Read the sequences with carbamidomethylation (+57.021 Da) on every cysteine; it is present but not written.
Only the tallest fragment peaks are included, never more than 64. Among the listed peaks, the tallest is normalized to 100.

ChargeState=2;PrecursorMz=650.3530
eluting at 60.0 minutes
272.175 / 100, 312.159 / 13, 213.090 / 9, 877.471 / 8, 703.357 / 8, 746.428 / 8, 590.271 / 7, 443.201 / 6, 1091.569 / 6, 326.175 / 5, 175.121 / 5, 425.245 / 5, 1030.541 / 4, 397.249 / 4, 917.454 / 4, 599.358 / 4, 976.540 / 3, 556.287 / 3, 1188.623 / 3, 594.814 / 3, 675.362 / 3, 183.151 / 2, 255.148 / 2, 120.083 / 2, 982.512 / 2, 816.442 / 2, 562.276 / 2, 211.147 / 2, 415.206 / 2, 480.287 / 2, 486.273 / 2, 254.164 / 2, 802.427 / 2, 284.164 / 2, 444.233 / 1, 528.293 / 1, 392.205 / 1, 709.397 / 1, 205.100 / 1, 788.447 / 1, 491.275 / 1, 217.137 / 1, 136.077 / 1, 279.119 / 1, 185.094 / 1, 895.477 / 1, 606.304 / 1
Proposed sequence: FGISWSFNLTK [90%]
PTMs: none | Molecular formula: C63H90N14O16 | Theoretical neutral mass: 1298.6659 Da | Precursor mass error: +19.6 ppm | Matched intensity: 7% | Cleavages seen: 4 of 10 | Organism: Carnobacterium maltaromaticum | Order not fixed by the main ion series: F1-G2, S6-K11
Fragment ions: imm(F) at 120.083, b2 at 205.100, y6 at 709.397, y7-H2O at 877.471, y7 at 895.477, y8 at 982.512

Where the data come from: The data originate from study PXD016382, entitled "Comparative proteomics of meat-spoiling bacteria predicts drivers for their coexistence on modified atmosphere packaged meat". Experimental condition: material: bacterial cells; medium: meat simulation medium; time: exponential growth phase. The peptides come from proteins digested with trypsin. Instrument = Q Exactive HF-X; fragmentation = HCD.